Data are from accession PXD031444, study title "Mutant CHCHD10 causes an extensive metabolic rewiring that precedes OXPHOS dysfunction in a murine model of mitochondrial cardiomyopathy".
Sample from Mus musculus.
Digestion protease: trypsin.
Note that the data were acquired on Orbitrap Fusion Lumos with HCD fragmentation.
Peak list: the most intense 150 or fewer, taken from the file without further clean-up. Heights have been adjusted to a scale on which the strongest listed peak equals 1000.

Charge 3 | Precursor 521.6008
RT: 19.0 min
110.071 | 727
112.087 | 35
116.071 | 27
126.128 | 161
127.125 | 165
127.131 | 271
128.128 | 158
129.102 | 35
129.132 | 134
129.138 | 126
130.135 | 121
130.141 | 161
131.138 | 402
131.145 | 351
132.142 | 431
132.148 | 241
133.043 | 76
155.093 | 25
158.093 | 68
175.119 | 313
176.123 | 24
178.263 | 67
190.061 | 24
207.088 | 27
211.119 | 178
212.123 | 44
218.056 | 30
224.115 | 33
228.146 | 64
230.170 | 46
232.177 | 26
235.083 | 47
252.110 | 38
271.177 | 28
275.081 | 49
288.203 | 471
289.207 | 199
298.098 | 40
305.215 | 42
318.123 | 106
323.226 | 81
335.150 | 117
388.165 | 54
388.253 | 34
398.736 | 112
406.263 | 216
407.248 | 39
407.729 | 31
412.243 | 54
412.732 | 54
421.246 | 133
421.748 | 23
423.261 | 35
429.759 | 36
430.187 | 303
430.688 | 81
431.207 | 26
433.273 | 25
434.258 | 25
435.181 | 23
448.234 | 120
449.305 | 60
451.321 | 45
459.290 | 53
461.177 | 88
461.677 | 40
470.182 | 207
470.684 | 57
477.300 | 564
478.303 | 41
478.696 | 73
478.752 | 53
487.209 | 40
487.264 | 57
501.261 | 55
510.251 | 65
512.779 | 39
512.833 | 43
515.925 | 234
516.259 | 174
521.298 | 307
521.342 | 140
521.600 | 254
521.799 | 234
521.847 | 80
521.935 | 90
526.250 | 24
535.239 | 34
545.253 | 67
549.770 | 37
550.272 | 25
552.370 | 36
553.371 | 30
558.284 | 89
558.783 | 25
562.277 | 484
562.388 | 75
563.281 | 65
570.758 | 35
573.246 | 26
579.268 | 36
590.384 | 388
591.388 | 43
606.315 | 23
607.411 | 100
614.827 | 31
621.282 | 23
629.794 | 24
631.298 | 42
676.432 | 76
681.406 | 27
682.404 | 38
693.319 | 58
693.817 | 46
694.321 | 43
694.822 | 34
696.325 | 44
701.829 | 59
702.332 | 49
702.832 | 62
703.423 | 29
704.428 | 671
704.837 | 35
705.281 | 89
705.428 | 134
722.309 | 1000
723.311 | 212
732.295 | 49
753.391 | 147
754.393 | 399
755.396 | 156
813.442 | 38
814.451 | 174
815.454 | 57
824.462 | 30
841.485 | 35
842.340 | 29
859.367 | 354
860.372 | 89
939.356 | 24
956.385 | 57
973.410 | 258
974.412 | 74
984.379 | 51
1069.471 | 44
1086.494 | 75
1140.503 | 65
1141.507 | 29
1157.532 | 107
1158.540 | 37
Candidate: [TMTpro]-TALNHC[Carbamidomethyl]NLC[Carbamidomethyl]R 0.99
Mods: a TMTpro tag on the N-terminus, carbamidomethylation on C6 and carbamidomethylation on C9
Elemental formula: C57[13C]7H108N20[15N]2O19S2
Theoretical neutral mass: 1561.7778 Da
Explained intensity: 70%
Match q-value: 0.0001
Observed mass: 1561.781 Da
Residues whose order the peaks leave open: none
Fragment assignments:
ion	m/z
y1+	175.12
y2+	335.15
y3+	448.23
y4+	562.28
y5+	722.31
y6+	859.37
y6++	430.19
y7+	973.41
y7++	487.21
y8+	1086.49
y9+	1157.53
y9++	579.27
b1+	406.26
b2+	477.30
b3+	590.38
b4+	704.43
b5+	841.49
b5++	421.25
b6++	501.26
b7++	558.28
b8++	614.83
y1-NH3+	158.09
y2-NH3+	318.12
y3-NH3+	431.21
y4-NH3+	545.25
y5-NH3+	705.28
y6-NH3+	842.34
y7-NH3+	956.39
y7-NH3++	478.70
y8-NH3+	1069.47
y8-NH3++	535.24
y9-NH3+	1140.50
y9-NH3++	570.76
b2-H2O+	459.29
b5-NH3+	824.46
b5-H2O++	412.24
b5-NH3++	412.73
b7-NH3++	549.77
b8-NH3++	606.32
a2+	449.31
a3+	562.39
a4+	676.43
parent-NH3+++	515.93
parent+++	521.60
int. NH-CO	224.12
int. NH	252.11
int. C[Carbamidomethyl]N	275.08
int. HC[Carbamidomethyl]	298.10
int. C[Carbamidomethyl]NL	388.17
Imm-H	110.07
Imm-R-NH3	112.09
Imm-C(cam)	133.04
whole tag	305.22
reporter	126.13
reporter	127.13
reporter	127.13
reporter	128.13
reporter	129.13
reporter	129.14
reporter	130.14
reporter	130.14
reporter	131.14
reporter	131.15
reporter	132.14
reporter	132.15
y1+ isotope	176.12
b5++ isotope	421.75
y6++ isotope	430.69
b2+ isotope	478.30
parent-NH3+++ isotope	516.26
parent+++ isotope	521.94
b7-NH3++ isotope	550.27
b7++ isotope	558.78
y4+ isotope	563.28
b3+ isotope	591.39
b4+ isotope	705.43
y5+ isotope	723.31
y6+ isotope	860.37
y7+ isotope	974.41
y9-NH3+ isotope	1141.51
y9+ isotope	1158.54